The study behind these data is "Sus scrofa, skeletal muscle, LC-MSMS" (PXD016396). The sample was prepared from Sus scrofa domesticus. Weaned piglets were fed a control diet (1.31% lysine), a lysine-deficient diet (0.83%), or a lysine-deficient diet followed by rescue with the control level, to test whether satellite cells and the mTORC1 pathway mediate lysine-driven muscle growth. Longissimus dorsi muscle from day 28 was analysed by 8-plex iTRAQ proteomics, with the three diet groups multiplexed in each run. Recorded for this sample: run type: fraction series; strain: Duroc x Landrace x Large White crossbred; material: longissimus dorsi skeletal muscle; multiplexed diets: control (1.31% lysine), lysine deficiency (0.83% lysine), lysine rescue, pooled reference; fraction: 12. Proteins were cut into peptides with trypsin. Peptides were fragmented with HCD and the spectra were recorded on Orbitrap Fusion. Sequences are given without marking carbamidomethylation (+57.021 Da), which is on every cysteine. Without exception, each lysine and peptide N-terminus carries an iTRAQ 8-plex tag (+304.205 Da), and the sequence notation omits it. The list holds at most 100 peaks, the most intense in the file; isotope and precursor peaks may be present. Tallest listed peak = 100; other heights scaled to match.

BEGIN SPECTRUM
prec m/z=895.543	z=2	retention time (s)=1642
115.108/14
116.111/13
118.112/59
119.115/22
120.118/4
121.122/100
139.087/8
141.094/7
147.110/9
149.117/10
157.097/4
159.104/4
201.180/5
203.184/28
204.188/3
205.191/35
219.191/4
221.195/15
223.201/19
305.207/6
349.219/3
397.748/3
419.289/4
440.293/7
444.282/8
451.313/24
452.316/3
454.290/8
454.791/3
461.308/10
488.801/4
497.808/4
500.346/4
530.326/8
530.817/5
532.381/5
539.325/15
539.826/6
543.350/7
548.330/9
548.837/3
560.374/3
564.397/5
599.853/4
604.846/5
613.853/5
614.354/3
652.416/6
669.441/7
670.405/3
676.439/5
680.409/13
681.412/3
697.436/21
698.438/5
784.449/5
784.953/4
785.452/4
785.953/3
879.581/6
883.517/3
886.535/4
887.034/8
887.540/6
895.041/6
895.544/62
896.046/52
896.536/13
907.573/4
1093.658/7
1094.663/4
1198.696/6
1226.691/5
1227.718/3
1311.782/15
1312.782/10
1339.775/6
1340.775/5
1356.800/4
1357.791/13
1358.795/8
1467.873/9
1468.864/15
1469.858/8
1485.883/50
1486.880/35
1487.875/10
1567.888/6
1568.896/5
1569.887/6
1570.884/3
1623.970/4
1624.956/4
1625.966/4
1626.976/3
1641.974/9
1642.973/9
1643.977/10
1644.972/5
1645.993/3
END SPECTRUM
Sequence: RVHPISTMIK
Conf.: very high, 99%
Modifications: only the fixed ones | Formula: C66[13C]14H140N22[15N]2O19S | Calculated monoisotopic mass: 1789.0858 Da | Measured neutral mass: 1789.071 Da
Matched peaks: 121.122 -> reporter ion | 895.544 -> prec++ | 118.112 -> reporter ion | 896.046 -> prec++ 13C | 451.313 -> y_1+ | 119.115 -> reporter ion | 697.436 -> b_3+ | 539.325 -> b_7-H2O++ | 1311.782 -> y_9-H2O+ | 115.108 -> reporter ion | 116.111 -> reporter ion | 680.409 -> b_3-NH3+ | 461.308 -> b_1+ | 1312.782 -> y_9-H2O+ 13C | 548.330 -> b_7++ | 887.034 -> prec-NH3++ | 454.290 -> b_5++ | 1093.658 -> y_7+ | 669.441 -> a_3+ | 543.350 -> b_2-NH3+ | 539.826 -> b_7-H2O++ 13C | 1339.775 -> b_9+ | 879.581 -> a_5+ | 887.540 -> prec-NH3++ 13C | 1198.696 -> a_8+ | 613.853 -> b_8++ | 698.438 -> b_3+ 13C | 1340.775 -> b_9+ 13C | 532.381 -> a_2+ | 564.397 -> y_2+ | 1226.691 -> b_8+ | 604.846 -> b_8-H2O++ | 120.118 -> reporter ion | 907.573 -> b_5+ | 886.535 -> prec-H2O++ | 1094.663 -> y_7+ 13C | 497.808 -> b_6++ | 488.801 -> b_6-H2O++ | 452.316 -> y_1+ 13C | 560.374 -> b_2+ | 454.791 -> b_5++ 13C | 548.837 -> b_7++ 13C | 681.412 -> b_3-NH3+ 13C | 883.517 -> y_5+ | 614.354 -> b_8++ 13C